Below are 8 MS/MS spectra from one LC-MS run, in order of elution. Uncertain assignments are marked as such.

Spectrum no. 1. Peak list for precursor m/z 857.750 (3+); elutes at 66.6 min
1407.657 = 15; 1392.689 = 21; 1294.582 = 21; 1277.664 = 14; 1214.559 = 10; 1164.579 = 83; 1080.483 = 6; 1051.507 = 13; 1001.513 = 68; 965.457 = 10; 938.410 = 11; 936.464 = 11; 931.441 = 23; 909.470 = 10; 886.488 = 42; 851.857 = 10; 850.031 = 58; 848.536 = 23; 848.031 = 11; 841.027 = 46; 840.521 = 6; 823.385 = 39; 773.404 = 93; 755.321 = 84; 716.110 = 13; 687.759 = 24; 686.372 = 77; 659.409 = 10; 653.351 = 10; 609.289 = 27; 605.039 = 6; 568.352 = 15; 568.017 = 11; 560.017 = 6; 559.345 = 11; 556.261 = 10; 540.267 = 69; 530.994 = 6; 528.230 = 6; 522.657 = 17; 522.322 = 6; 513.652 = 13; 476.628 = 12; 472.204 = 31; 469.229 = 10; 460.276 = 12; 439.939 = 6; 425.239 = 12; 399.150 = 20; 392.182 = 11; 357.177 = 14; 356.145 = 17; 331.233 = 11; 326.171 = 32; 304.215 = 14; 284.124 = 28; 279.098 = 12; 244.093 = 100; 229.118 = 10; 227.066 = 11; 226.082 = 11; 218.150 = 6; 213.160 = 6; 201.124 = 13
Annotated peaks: b2 (244.093), y7 (773.404), b7 (755.321), y10 (1164.579), y6 (686.372), internal PLDVD (540.267), y9 (1001.513), y8 (886.488), internal IDP (326.171), b4 (472.204), internal PGE (284.124), internal PGEPLD (609.289), y12 (1392.689), b12 (1294.582), internal DPGE (399.150), internal PEE (356.145), b13 (1407.657), b3 (357.177), y11 (1277.664), y2-NH3 (201.124), internal PLDV (425.239), y4 (460.276), internal YD (279.098), b2-H2O (226.082), b2-NH3 (227.066), y3 (331.233), internal DIY (392.182), internal ID (229.118), internal PEEL (469.229), b9 (965.457), internal PLDVDI (653.351), b10 (1080.483), y2 (218.150)
Sequence: N[Deamidated]QIDPGEPLDVDIYDLSPEELAK, 0.90; alternatively NQ[Deamidated]IDPGEPLDVDIYDLSPEELAK, 0.05
Localization is not certain.
Formula: C113H175N25O43

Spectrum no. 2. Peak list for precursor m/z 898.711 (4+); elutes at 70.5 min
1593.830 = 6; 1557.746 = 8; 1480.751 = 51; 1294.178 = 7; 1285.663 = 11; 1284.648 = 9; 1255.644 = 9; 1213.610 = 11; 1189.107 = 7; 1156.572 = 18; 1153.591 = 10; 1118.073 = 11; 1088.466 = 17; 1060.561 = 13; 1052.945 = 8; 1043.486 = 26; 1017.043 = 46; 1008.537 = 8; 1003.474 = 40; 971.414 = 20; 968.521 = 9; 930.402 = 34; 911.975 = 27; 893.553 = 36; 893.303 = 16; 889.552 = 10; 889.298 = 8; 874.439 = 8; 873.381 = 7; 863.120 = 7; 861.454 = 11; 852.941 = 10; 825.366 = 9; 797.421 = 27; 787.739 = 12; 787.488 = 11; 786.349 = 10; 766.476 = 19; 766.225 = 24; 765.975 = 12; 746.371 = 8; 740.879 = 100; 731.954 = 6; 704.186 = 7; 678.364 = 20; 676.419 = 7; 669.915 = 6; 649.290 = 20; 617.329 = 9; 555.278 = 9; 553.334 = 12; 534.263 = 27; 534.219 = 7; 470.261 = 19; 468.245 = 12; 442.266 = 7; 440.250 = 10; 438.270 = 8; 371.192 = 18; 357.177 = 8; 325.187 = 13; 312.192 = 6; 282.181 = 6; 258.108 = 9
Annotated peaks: y14++ (740.879), y14 (1480.751), y19++ (1017.043), b9 (1003.474), y9 (930.402), y17++ (911.975), y15++ (797.421), y5 (534.263), y10 (1043.486), y19+++ (678.364), y6 (649.290), b5 (470.261), b4 (371.192), y11 (1156.572), internal PQV (325.187), y20++ (1060.561), internal PLTQL (553.334), internal QEPL (468.245), y25-NH3++ (1285.663), y16++ (861.454), b11 (1213.610), y21++ (1118.073), y7 (786.349), internal PLTQ (440.250), y22++ (1153.591), y16-NH3++ (852.941), b12 (1284.648), y18++ (968.521), b6 (617.329), internal EQ (258.108), internal PLAADS (555.278), y12 (1255.644), b8 (874.439), internal LPQV (438.270), b7 (746.371), b15 (1557.746), y19-NH3++ (1008.537), y23++ (1189.107), y25++ (1294.178), y8 (873.381), a5 (442.266), y25+++ (863.120), internal FEQE (534.219), internal PLA (282.181), y15 (1593.830), internal PLT (312.192)
Sequence: AALDVFEQEPLAADSPLTQLPQVILGSHN[Deamidated]GSNTR at M+2, 0.90
Formula: C156H249N43O54

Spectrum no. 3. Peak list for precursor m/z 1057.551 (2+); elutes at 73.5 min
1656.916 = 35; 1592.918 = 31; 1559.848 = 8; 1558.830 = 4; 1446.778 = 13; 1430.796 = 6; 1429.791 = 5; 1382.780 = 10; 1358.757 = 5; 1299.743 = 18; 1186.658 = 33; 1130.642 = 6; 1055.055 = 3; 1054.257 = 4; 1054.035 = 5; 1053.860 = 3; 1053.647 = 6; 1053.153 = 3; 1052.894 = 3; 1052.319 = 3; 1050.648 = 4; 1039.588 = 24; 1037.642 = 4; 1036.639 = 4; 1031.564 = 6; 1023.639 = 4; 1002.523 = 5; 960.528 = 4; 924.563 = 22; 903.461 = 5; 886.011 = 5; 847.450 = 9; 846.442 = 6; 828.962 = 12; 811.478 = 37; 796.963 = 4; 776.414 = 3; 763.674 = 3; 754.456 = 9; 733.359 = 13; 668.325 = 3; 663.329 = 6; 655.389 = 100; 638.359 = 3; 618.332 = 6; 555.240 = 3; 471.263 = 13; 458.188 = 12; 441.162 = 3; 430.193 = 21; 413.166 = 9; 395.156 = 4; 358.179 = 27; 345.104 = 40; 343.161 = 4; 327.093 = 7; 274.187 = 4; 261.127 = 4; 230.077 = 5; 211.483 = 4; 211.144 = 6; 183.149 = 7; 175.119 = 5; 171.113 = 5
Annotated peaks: y6 (655.389), b3 (345.104), y8 (811.478), y15 (1656.916), y11 (1186.658), y15-CH4SO (1592.918), internal PIM[Oxidation] (358.179), y10 (1039.588), y9 (924.563), a4 (430.193), y12 (1299.743), internal PIM[Oxidation]IFD (733.359), internal IPIM[Oxidation] (471.263), y13 (1446.778), b4 (458.188), y15++ (828.962), y13-CH4SO (1382.780), y7 (754.456), y14 (1559.848), internal IP-CO (183.149), b3-H2O (327.093), internal PIM[Oxidation]IF (618.332), internal IP (211.144), y1 (175.119), b2 (230.077), internal LG (171.113), y15-CH4SO++ (796.963), y2 (274.187), internal NN[Deamidated]I (343.161), internal IM[Oxidation] (261.127), y6-NH3 (638.359), b5 (555.240), b4-NH3 (441.162), b6 (668.325)
Sequence: DNN[Deamidated]IPIM[Oxidation]IFDLGVPGNIVR, 0.90; alternatively DN[Deamidated]NIPIM[Oxidation]IFDLGVPGNIVR, 0.10
Localization is not certain.
Formula: C94H152N24O29S

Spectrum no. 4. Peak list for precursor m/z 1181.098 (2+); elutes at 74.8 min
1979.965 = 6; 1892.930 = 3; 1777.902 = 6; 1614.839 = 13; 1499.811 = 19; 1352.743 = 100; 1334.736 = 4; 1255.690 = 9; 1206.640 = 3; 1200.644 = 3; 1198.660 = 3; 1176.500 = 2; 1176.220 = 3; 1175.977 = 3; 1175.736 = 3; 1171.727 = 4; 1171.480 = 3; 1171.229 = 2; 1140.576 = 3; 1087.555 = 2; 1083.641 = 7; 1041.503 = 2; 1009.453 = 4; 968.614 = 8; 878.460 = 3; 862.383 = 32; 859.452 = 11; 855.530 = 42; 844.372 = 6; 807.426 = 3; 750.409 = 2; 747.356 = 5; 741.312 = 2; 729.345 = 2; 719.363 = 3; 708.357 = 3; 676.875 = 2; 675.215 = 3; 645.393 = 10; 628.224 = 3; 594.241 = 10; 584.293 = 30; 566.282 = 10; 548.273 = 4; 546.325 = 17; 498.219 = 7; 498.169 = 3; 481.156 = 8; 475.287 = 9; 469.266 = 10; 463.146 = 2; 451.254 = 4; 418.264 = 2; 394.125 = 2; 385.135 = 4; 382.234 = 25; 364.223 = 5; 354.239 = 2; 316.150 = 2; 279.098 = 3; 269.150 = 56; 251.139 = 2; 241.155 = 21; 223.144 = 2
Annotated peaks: y14 (1352.743), b2 (269.150), y9 (855.530), b7 (862.383), b5 (584.293), b3 (382.234), a2 (241.155), y15 (1499.811), y6 (546.325), y16 (1614.839), b5-H2O (566.282), y7 (645.393), b4 (469.266), y5 (475.287), y13 (1255.690), internal SDYD (481.156), y10 (968.614), y11 (1083.641), internal PGDDI (498.219), y19 (1979.965), y17 (1777.902), b7-H2O (844.372), b3-H2O (364.223), b6 (747.356), b8 (1009.453), b4-H2O (451.254), y14-H2O (1334.736), internal PGDD (385.135), y18 (1892.930), y12 (1198.660), a6 (719.363), internal DY (279.098), b2-H2O (251.139), y14++ (676.875), b6-H2O (729.345), a3 (354.239), internal DYD (394.125), y15++ (750.409), y4 (418.264), internal LSD (316.150)
Sequence: [Delta:H(2)C(2)]-ELLSDYDFPGDDIPIVAGSALK, 0.85

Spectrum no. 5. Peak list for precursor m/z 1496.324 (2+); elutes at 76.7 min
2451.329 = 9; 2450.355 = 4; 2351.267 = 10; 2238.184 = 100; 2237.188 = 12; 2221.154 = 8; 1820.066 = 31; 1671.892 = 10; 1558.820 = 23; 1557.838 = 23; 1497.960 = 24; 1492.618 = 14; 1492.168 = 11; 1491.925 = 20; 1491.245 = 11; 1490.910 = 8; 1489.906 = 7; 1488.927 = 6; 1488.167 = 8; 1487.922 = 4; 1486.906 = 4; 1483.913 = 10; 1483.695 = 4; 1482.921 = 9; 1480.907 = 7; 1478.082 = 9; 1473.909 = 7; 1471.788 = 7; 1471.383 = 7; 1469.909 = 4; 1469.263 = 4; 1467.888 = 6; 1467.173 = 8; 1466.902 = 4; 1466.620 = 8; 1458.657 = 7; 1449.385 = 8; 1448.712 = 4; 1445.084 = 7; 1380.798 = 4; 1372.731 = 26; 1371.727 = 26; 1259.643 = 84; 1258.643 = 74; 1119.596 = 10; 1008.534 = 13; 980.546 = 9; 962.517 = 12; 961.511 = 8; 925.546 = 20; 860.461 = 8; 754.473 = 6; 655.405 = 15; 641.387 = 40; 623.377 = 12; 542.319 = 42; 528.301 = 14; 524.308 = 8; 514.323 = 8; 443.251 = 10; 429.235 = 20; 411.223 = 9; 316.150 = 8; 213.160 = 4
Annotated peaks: y20 (2238.184), y11 13C (1259.643), y11 (1258.643), b5 (542.319), b6 (641.387), y12 13C (1372.731), y12 (1371.727), y14 (1557.838), b4 (429.235), b6-H2O (623.377), y21 (2351.267), y20++ (1119.596), internal DTLI (443.251), b4-H2O (411.223), y8 (961.511), b5-H2O (524.308), a5 (514.323), y7 (860.461), b3 (316.150), y20-NH3 (2221.154), b7 (754.473), internal IV (213.160)
Sequence: VDTLIVIPNN[Deamidated]QLLSVIPAETPLQEAFR, 0.30; alternatively VDTLIVIPN[Deamidated]NQLLSVIPAETPLQEAFR, 0.20
Localization is not certain.

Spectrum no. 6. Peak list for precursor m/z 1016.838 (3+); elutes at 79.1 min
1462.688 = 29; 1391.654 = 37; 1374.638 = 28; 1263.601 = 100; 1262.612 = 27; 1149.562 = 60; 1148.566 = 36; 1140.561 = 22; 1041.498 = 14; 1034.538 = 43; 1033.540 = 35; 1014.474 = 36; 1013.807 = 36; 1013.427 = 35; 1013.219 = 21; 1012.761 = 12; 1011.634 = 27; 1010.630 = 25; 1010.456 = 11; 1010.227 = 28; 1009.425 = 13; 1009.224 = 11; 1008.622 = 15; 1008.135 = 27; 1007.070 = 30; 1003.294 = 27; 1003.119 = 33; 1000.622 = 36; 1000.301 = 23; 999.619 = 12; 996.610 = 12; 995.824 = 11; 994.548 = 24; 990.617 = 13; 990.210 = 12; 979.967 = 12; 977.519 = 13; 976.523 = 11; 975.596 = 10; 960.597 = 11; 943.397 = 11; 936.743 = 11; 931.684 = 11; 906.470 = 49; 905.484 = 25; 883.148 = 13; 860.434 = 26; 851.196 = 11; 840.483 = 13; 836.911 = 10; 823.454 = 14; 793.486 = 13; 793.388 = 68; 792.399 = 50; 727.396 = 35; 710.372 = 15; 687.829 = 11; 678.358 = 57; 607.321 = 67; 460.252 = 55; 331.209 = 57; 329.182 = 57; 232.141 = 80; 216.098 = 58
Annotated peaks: y12 (1263.601), y2 (232.141), y5 (607.321), b2 (216.098), b3 (329.182), y6 (678.358), y3 (331.209), y4 (460.252), y7 (792.399), y10 13C (1034.538), y13 (1391.654), y11 (1148.566), y10 (1033.540), b7 (727.396), y14 (1462.688), y13-NH3 (1374.638), y8 (905.484), b10-H2O (994.548), b7-NH3 (710.372), b8-NH3 (823.454), b8 (840.483), y9 13C (977.519), y19-NH3++ (1010.456), y9 (976.523)
Sequence: TNLLDGLITAFANNQAQN[Deamidated]N[Deamidated]GALNAFEVGR, 0.65; alternatively TNLLDGLITAFANNQAQNN[Deamidated]GALN[Deamidated]AFEVGR, 0.20; alternatively TNLLDGLITAFANNQAQN[Deamidated]NGALN[Deamidated]AFEVGR, 0.05
Localization is not certain.

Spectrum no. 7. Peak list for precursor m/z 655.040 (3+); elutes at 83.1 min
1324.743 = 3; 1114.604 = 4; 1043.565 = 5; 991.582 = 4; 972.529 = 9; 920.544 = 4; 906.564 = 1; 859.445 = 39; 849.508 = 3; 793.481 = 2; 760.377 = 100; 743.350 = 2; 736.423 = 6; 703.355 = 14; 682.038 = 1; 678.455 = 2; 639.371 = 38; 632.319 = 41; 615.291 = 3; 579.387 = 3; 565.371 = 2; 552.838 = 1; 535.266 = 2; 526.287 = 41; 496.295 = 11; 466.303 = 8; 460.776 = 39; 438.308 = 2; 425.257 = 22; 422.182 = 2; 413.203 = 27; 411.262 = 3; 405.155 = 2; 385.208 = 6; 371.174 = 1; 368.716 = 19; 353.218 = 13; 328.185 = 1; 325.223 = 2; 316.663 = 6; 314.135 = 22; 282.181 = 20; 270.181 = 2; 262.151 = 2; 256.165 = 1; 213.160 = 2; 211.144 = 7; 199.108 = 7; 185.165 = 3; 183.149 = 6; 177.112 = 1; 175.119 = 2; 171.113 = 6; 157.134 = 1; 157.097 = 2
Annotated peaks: y7 (760.377), y5 (632.319), b5 (526.287), y8 (859.445), b6 (639.371), b4 (413.203), b3 (314.135), internal PLA (282.181), y6 (703.355), internal PLAA (353.218), y9 (972.529), internal PLAAL (466.303), internal IP (211.144), b2 (199.108), b7 (736.423), a2 (171.113), a4 (385.208), y5++ (316.663), internal IP-CO (183.149), y10 (1043.565), b10 (991.582), b9 (920.544), y11 (1114.604), y5-NH3 (615.291), b8 (849.508), internal VI-CO (185.165), y13 (1324.743), y1 (175.119), internal PLAALV (565.371), y3 (422.182), internal VG (157.097), internal LVG (270.181), y3-NH3 (405.155), y2 (262.151), internal VI (213.160), y7-NH3 (743.350), y4 (535.266), internal PLC[Carbamidomethyl] (371.174), internal LAA (256.165), internal DVI (328.185)
Sequence: [Delta:H(2)C(2)]-TADVIIPLAALVGAPLC[Carbamidomethyl]SR, 0.85

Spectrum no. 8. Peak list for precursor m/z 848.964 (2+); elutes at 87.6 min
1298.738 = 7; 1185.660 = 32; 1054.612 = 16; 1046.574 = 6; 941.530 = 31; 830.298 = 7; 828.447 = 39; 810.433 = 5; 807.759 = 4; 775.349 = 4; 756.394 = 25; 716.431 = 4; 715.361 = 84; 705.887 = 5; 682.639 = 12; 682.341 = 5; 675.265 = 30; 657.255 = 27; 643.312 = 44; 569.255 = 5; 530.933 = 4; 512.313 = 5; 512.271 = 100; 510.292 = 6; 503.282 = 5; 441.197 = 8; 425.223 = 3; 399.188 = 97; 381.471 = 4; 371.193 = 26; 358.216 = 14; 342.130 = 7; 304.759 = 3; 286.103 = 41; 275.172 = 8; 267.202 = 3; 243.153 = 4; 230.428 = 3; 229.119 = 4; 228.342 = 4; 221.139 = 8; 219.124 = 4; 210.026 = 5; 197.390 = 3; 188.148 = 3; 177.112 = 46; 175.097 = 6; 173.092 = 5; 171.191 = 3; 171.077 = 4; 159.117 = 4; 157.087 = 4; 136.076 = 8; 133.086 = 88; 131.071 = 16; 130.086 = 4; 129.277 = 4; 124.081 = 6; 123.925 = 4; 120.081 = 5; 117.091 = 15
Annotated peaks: b5 (512.271), b4 (399.188), y6 (715.361), b6 (643.312), b3 (286.103), y7 (828.447), y10 (1185.660), y8 (941.530), a4 (371.193), b7 (756.394), y9 (1054.612), internal LIM (358.216), y2 (275.172), internal PDEV (441.197), y11 (1298.738), internal PDE (342.130), internal PDEVQ (569.255), y7-H2O (810.433), y4 (503.282), b2 (171.077), internal DL (229.119), y1-NH3 (130.086)
Sequence: [Formyl]-AADLIMILLPDEVQK, 0.90
Formula: C76H129N17O24S

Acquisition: organism=Synechocystis sp. PCC 6803 substr. GT-I. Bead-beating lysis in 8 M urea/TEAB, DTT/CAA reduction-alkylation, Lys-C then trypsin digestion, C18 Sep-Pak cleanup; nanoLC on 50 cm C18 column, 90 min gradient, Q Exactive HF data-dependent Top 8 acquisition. Recorded for this sample: strain: PCC 6803 substrain GT-I; material: cells; medium: BG-11; setting: turbidostat photobioreactor, artificial day-night light regime, 7% CO2. The enzyme used for digestion was trypsin. The instrument was Q Exactive HF, and the fragmentation method was HCD.